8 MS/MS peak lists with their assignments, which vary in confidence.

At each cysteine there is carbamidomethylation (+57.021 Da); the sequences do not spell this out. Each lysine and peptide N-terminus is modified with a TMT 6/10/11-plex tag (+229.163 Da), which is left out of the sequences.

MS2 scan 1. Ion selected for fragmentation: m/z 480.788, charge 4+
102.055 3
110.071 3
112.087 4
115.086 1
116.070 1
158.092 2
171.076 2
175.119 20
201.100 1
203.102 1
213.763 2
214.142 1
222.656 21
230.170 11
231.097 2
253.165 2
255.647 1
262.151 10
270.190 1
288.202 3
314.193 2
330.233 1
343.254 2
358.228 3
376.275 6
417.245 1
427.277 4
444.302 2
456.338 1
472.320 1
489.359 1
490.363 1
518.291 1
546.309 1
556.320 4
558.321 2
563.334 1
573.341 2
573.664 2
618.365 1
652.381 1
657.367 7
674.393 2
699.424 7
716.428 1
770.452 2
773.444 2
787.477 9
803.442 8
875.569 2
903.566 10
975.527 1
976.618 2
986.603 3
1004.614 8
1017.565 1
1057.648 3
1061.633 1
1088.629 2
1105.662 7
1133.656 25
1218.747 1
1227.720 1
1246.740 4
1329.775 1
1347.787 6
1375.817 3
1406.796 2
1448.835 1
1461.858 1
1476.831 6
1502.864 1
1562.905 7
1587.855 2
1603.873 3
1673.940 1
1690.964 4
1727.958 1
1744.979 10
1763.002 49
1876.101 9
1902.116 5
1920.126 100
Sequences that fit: unknown
Observed mass: 1919.123 Da

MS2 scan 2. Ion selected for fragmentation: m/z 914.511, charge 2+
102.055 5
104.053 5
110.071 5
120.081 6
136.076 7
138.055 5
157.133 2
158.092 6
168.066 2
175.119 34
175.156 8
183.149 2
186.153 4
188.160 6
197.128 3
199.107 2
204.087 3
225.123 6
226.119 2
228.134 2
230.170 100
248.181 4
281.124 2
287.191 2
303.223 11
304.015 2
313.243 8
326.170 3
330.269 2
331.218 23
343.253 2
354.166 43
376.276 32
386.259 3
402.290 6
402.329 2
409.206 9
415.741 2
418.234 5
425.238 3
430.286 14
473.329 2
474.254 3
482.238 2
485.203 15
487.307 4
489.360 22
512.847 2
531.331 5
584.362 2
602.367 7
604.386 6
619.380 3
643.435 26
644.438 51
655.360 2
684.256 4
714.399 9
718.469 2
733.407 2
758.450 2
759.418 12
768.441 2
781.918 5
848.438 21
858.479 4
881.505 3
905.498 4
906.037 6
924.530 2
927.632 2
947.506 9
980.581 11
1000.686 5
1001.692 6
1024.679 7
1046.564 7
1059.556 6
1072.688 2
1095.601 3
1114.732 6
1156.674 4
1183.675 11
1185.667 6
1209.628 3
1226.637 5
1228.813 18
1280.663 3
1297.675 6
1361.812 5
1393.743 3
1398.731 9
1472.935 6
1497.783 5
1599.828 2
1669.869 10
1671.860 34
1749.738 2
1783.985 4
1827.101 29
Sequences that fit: none found
Observed mass: 1827.007 Da

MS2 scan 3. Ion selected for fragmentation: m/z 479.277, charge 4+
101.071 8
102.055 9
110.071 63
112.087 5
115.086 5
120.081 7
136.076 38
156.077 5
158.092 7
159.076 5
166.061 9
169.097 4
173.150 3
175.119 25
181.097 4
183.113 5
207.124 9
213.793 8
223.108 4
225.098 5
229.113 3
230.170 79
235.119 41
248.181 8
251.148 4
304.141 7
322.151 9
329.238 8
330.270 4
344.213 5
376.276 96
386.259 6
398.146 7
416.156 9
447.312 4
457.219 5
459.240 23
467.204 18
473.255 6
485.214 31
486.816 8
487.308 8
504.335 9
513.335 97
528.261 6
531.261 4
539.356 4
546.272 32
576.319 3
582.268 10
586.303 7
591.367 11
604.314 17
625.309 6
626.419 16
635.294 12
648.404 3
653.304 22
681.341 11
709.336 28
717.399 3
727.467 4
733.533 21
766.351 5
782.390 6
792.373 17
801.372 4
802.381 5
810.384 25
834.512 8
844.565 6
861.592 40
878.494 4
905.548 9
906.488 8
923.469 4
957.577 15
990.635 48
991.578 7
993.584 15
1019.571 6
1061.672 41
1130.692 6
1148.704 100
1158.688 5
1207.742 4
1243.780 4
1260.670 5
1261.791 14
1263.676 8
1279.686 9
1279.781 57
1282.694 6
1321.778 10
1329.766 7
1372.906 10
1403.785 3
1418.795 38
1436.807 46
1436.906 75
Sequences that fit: none found
Observed mass: 1913.079 Da

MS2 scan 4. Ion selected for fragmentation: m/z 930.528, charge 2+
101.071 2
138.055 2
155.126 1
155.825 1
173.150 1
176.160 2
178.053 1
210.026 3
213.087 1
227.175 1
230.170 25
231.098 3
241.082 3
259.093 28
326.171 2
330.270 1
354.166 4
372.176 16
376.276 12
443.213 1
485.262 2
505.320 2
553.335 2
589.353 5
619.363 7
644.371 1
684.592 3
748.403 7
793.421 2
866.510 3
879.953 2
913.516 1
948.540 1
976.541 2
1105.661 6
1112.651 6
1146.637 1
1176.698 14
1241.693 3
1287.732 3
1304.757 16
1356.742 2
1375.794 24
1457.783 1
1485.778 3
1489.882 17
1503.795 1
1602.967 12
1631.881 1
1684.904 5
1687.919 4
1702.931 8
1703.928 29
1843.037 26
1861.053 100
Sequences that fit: unidentified
Observed mass: 1859.041 Da

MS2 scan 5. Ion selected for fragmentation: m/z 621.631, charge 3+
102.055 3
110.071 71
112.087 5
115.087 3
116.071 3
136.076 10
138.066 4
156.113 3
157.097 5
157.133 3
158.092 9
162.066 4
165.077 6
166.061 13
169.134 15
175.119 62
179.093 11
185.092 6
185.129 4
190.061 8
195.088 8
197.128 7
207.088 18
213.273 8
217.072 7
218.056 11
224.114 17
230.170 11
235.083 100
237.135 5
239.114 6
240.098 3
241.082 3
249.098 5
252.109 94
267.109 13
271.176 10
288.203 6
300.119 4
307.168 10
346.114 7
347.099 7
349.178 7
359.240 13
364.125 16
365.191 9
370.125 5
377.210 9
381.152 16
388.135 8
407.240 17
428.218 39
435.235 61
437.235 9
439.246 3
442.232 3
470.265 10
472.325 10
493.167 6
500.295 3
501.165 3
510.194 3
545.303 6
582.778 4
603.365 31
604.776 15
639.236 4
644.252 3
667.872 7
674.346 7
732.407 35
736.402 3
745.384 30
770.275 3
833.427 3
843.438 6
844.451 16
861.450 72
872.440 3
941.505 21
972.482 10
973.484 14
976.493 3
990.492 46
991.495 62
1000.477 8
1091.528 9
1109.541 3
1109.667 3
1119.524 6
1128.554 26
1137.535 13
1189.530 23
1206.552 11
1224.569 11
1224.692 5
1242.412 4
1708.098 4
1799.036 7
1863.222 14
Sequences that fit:
#1 QEEQMGEQEEQIR | doubtful
Observed mass: 1861.871 Da
Assigned peaks:
mz,ion
102.055,imm. E
112.087,imm. R-NH3
158.092,y1-NH3
175.119,y1
230.170,intact tag
271.176,y2-NH3
288.203,y2
545.303,y4
674.346,y5
1189.530,b8

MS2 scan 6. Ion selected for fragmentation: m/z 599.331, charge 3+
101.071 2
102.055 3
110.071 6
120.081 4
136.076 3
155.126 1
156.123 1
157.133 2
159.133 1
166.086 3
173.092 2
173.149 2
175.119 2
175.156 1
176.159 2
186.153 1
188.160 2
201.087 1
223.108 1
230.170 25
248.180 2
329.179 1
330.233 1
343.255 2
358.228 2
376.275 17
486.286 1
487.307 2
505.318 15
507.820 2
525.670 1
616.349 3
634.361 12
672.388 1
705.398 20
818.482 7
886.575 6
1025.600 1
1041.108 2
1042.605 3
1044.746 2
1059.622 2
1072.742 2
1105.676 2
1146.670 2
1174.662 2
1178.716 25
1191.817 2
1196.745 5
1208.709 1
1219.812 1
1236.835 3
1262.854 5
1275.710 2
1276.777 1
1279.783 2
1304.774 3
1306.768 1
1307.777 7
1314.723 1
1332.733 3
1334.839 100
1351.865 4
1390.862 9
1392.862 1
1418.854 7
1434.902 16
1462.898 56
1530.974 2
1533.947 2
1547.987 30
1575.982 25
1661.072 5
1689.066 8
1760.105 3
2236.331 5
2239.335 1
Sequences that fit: unidentified
Observed mass: 1794.971 Da

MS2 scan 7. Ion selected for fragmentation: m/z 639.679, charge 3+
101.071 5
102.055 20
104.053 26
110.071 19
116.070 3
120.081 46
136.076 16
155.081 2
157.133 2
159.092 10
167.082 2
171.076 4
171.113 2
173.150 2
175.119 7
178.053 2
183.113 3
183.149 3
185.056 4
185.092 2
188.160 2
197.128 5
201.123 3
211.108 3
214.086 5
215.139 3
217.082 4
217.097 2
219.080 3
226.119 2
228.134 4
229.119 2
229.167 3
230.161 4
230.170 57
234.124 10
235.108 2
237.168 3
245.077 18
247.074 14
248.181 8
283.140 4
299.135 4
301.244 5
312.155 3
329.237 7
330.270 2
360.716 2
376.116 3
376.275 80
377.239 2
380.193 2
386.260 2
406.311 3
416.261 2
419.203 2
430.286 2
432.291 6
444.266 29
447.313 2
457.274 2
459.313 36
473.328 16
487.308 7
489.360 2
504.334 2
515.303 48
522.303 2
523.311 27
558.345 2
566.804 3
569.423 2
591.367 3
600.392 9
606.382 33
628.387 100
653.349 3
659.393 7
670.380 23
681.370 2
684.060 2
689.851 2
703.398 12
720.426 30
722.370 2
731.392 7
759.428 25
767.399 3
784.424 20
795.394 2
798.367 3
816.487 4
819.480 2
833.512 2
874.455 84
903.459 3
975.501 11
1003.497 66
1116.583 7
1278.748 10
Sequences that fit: none found
Observed mass: 1916.015 Da

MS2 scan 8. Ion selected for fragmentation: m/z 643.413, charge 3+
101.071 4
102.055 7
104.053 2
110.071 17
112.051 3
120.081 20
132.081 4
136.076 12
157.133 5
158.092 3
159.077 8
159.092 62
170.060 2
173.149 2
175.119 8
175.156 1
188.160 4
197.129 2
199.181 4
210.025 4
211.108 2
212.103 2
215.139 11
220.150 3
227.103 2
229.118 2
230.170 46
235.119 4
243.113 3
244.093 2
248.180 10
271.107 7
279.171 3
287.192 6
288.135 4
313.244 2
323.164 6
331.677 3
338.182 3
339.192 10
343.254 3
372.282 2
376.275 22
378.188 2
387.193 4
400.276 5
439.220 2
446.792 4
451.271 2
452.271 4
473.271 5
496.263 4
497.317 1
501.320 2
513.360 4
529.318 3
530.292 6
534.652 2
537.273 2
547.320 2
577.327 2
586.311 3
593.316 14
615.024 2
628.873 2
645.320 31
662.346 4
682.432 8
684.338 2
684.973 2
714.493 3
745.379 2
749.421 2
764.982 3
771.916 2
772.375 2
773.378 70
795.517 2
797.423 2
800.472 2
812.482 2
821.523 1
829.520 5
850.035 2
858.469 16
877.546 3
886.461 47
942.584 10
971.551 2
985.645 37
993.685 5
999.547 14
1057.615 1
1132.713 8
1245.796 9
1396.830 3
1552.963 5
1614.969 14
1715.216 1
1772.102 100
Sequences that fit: no confident match
Observed mass: 1927.217 Da

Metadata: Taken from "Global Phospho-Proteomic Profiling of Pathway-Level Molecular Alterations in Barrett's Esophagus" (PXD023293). Sample from Homo sapiens. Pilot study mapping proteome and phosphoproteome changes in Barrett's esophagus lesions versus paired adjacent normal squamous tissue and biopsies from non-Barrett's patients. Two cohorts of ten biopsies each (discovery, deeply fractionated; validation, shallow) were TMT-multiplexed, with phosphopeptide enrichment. The enzyme used for digestion was trypsin. Instrument of acquisition: Q Exactive HF-X. Fragments with a clear isotope pattern were recalculated as singly charged ions.